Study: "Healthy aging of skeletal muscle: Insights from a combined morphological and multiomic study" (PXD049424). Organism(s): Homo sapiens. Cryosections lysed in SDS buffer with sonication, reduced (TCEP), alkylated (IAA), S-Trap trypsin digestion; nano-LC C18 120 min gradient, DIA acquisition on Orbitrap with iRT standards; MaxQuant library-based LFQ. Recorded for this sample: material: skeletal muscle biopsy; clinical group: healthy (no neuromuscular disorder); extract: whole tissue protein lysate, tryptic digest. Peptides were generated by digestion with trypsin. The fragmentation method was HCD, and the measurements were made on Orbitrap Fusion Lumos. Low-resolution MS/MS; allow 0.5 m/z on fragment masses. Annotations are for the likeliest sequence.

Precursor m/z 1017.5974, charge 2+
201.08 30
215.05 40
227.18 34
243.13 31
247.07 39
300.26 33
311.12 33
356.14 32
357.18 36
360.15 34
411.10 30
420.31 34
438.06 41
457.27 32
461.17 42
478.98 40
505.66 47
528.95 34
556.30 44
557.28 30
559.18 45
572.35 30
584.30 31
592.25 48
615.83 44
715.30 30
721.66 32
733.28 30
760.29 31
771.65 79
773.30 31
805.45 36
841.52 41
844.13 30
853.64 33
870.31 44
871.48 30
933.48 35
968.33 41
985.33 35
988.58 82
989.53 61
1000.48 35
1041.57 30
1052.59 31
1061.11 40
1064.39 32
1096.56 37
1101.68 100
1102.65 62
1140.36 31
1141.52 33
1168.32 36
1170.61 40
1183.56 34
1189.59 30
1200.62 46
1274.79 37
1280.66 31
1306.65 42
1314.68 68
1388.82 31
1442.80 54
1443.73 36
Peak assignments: 247.07 = b2-H2O+, 360.15 = b3-H2O+, 461.17 = b4-H2O+, 478.98 = b4+, 559.18 = y5+, 592.25 = b5+, 933.48 = b8+, 988.58 = y10+, 989.53 = y10+ M+1, 1101.68 = y11+, 1102.65 = y11+ M+1, 1200.62 = y12+, 1314.68 = y13+, 1442.80 = y14+, 1443.73 = y14+ M+1
Likeliest peptide: YTLTIQNVLSAASLTLVVK - 90%
Formula: C93H160N22O28; Calculated mass: 2033.1772 Da; Mass error: +1.5 ppm; Explained intensity: 31%; Bonds covered: 7 of 18; Protein's organism: Homo sapiens; Precursor neutral mass: 2033.180 Da